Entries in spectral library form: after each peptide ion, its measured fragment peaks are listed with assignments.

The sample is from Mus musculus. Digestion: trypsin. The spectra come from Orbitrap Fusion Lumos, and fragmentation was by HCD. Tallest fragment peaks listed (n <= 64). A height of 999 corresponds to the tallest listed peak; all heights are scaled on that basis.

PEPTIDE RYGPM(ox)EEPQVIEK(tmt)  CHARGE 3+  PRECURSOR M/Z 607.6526
178.199 / 121
178.206 / 85
185.165 / 59
198.124 / 78 PQ-CO internal
209.092 / 54
226.119 / 369 PQ internal
230.170 / 173 intact tag
237.627 / 33 b4++
259.092 / 34 EE internal
280.165 / 35
311.145 / 37 b5++
320.172 / 50 b2
325.187 / 69 PQV internal
343.666 / 75
376.276 / 518 y1
377.193 / 155 b3
399.183 / 39
408.188 / 51
440.186 / 34 b7++
463.282 / 33 y6-NH3++
474.246 / 32 b4
480.229 / 157
480.479 / 125
487.308 / 108 y2-H2O
505.318 / 999 y2
529.289 / 53
557.283 / 64 b5-CH4SO
618.402 / 793 y3
621.281 / 174 b5
658.330 / 77
686.325 / 134 b6-CH4SO
717.470 / 364 y4
722.329 / 48 a6
750.324 / 179 b6
756.406 / 32
757.411 / 34
770.347 / 41
787.373 / 301
815.367 / 276 b7-CH4SO
828.503 / 84 y5-NH3
845.528 / 44 y5
851.371 / 128 a7
879.366 / 411 b7
880.369 / 412 b7 iso1
907.542 / 34
942.582 / 68 y6
943.583 / 77 y6 iso1
953.530 / 33
1012.484 / 105
1013.486 / 164
1040.478 / 128 b9-CH4SO
1041.481 / 167 b9-CH4SO iso1
1076.483 / 76 a9
1077.487 / 94 a9 iso1
1094.533 / 38
1104.476 / 136 b9
1105.480 / 210
1111.551 / 100
1112.554 / 175
1139.546 / 38 b10-CH4SO
1140.550 / 45 b10-CH4SO iso1
1175.549 / 37
1176.552 / 87
1204.546 / 61
Confidence: very high

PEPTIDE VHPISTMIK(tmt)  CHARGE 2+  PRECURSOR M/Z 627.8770
164.118 / 95
166.061 / 477
175.119 / 53
176.118 / 17
178.202 / 58
183.149 / 348 PI-CO internal
209.140 / 262 a2
211.144 / 105 PI internal
220.108 / 418
230.170 / 178 intact tag
235.119 / 59 HP internal
237.135 / 729 b2
263.114 / 58
280.166 / 23 PIS-H2O internal
298.176 / 79 PIS internal
302.117 / 33 STM-H2O internal
320.128 / 16 STM internal
330.193 / 56
334.188 / 31 b3
363.203 / 23
376.276 / 453 y1
376.716 / 21
381.213 / 78
399.224 / 59 PIST internal
418.235 / 26
418.737 / 52
427.742 / 21
454.266 / 41
483.288 / 20
489.360 / 350 y2
494.244 / 16
502.270 / 19
509.812 / 20 y7++
511.283 / 48
512.254 / 49
530.264 / 48 PISTM internal
569.337 / 134 y8-H2O++
578.342 / 15 y8++
618.876 / 16 prec-H2O++
620.400 / 254 y3
624.366 / 26
643.349 / 16 PISTMI internal
703.436 / 17 y4-H2O
721.448 / 249 y4
744.481 / 19
753.427 / 18
764.453 / 15
772.458 / 47
789.453 / 22
790.470 / 36 y5-H2O
808.480 / 854 y5
854.476 / 18
861.486 / 16
921.563 / 202 y6
931.548 / 16
938.559 / 24
967.559 / 16
974.591 / 24
1000.605 / 68 y7-H2O
1018.616 / 999 y7
1025.590 / 38
1096.627 / 50
1097.628 / 75
1099.638 / 103
Confidence: very high

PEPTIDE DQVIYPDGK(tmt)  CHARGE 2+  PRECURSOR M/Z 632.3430
133.061 / 122
136.076 / 40 immonium Y
178.201 / 28
185.165 / 30 VI-CO internal
209.056 / 17
213.087 / 11 PD internal
213.160 / 24 VI internal
216.098 / 32 a2
226.082 / 58 b2-H2O
227.066 / 97 b2-NH3
230.170 / 95 intact tag
233.129 / 11
244.093 / 999 b2
249.160 / 22
279.098 / 12
298.140 / 21
315.166 / 17 a3
323.192 / 80 y4++
325.151 / 15 b3-H2O
326.135 / 25 b3-NH3
343.161 / 453 b3
362.135 / 23
376.276 / 42 y1
404.724 / 14 y5++
407.156 / 28
433.297 / 528 y2
456.246 / 33 b4
461.204 / 18
488.248 / 12
531.298 / 13 y3-NH3
548.325 / 139 y3
566.349 / 14
583.377 / 14
627.367 / 21 y4-H2O
644.374 / 11
645.377 / 867 y4
790.429 / 13 y5-H2O
808.440 / 379 y5
921.524 / 88 y6
1020.591 / 16 y7
Confidence: very high

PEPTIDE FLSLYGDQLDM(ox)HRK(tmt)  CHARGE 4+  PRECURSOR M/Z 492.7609
120.081 / 999 immonium F
136.076 / 671 immonium Y
173.129 / 523 LS-CO internal
178.198 / 28
178.204 / 88
201.124 / 122 LS internal
221.092 / 39 YG internal
230.170 / 144 intact tag
233.165 / 428 a2
249.160 / 54
261.160 / 116 b2
296.197 / 32
301.115 / 26 GDQ internal
326.709 / 31 y3-NH3++
330.182 / 126 b3-H2O
335.222 / 92 y3++
336.119 / 56 YGD internal
348.192 / 80 b3
353.146 / 28
364.544 / 27
368.227 / 30
376.276 / 179 y1
376.740 / 315 y4-CH4SO++
408.740 / 129 y4++
415.271 / 40
434.254 / 211 y5-CH4SO++
443.266 / 27 b4-H2O
466.253 / 131 y5++
482.283 / 29
490.796 / 242 y6-CH4SO++
515.350 / 46 y2-NH3
522.795 / 123 y6++
537.799 / 44
545.820 / 43
546.312 / 247
554.825 / 309 y7-CH4SO++
578.311 / 102 y7-NH3++
586.824 / 98 y7++
612.338 / 155 y8-CH4SO++
623.328 / 30
631.844 / 36
632.337 / 80
640.849 / 593 y9-CH4SO++
644.337 / 57 y8++
652.409 / 41 y3-NH3
663.843 / 26 y9-H2O++
664.338 / 32 y9-NH3++
672.848 / 235 y9++
713.376 / 43
713.870 / 56
722.381 / 487 y10-CH4SO++
735.446 / 35
754.380 / 113 y10++
822.444 / 27
850.471 / 33
867.499 / 30 y5-CH4SO
1122.562 / 28
1123.564 / 44
1125.572 / 33
1126.572 / 36
1285.626 / 33
1286.625 / 45
1288.637 / 31
1289.633 / 40
Confidence: very high